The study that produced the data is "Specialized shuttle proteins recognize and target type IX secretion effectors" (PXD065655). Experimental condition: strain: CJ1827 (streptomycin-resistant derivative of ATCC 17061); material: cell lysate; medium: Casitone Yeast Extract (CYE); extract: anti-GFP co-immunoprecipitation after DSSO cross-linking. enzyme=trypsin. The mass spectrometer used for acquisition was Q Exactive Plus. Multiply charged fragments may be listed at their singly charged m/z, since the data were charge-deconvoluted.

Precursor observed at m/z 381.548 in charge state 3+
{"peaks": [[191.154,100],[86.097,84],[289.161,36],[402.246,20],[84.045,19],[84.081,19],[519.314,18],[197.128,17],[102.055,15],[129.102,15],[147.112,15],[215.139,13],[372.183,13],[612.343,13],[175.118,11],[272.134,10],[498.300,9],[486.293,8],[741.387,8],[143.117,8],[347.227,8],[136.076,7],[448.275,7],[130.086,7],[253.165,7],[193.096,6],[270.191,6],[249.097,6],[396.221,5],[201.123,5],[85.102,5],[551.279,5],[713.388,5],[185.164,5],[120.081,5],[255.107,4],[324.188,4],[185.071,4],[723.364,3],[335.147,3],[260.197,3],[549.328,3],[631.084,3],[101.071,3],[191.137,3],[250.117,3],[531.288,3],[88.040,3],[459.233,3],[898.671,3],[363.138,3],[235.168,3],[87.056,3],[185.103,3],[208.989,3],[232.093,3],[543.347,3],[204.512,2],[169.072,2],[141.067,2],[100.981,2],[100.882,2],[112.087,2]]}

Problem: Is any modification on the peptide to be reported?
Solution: No modification to report.

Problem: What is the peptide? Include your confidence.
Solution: IRVENEINR
Est. probability: 0.99

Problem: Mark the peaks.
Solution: 84.045: imm. E-H2O | 86.097: imm. L/I | 87.056: imm. N | 102.055: imm. E | 112.087: imm. R-NH3 | 175.118: y1+ | 253.165: b2-NH3+ | 270.191: b2+ | 272.134: y2-NH3+ | 289.161: y2+ | 402.246: y3+ | 498.300: b4+ | 531.288: y4+ | 612.343: b5+ | 713.388: a6+ | 741.387: b6+